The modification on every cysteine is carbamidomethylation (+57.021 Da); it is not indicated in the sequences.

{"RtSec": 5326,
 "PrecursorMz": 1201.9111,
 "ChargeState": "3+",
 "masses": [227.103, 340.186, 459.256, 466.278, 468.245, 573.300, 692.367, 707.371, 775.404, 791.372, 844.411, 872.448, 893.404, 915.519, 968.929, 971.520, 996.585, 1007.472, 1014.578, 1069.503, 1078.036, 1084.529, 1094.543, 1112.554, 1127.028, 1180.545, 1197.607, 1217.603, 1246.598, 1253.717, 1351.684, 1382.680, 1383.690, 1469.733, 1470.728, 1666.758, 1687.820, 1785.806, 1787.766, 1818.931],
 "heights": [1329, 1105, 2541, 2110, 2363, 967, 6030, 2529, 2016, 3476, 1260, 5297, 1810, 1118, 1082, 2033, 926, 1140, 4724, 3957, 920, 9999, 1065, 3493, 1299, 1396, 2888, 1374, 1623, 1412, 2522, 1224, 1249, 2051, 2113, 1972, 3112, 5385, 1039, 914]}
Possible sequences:
#1 S[+79.9663]SVK[+4.0251]TPETVVPAAPELQPSTSTDQPVT[+79.9663]PEPTSR[+6.0201] [35%]
#2 SSVK[+4.0251]T[+79.9663]PETVVPAAPELQPSTSTDQPVT[+79.9663]PEPTSR[+6.0201] [35%]
#3 SS[+79.9663]VK[+4.0251]TPETVVPAAPELQPSTSTDQPVT[+79.9663]PEPTSR[+6.0201] [10%]
#4 SSVK[+4.0251]TPET[+79.9663]VVPAAPELQPSTSTDQPVT[+79.9663]PEPTSR[+6.0201] [5%]
The site of the modification is ambiguous.
Protein: Mediator of DNA damage checkpoint protein 1 (MDC1, Q14676)
Protein's organism: Homo sapiens
Peaks accounted for, assuming the first: 692.367 (y6) | 1785.806 (y16) | 1014.578 (b10-H3PO4) | 1069.503 (y9) | 1112.554 (b10) | 1687.820 (y16-H3PO4) | 1197.607 (y23-H3PO4(2+)) | 1351.684 (b13) | 468.245 (internal PELQ) | 466.278 (y4) | 971.520 (y9-H3PO4) | 775.404 (y7-H3PO4) | 893.404 (y16(2+)) | 1246.598 (y23(2+)) | 1253.717 (b13-H3PO4) | 1180.545 (y10-NH3) | 227.103 (internal PE) | 1127.028 (y20(2+)) | 844.411 (y16-H3PO4(2+)) | 915.519 (b9-H3PO4) | 340.186 (internal PEL) | 1094.543 (b10-H2O) | 1078.036 (y20-H3PO4(2+)) | 1818.931 (b17)

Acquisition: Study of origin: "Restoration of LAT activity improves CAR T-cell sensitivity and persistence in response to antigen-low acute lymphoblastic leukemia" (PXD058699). The sample was obtained from Homo sapiens. Sample conditions: strain: Jurkat (CD22BBz CAR clone) co-incubated with NALM6; material: cells; time: 15 min co-incubation; extract: phosphopeptides (TiO2 and Fe-NTA enrichment); fraction: high pH fraction 5. The proteins underwent trypsin digestion. For these measurements the instrument was Q Exactive HF-X and fragmentation was done by HCD.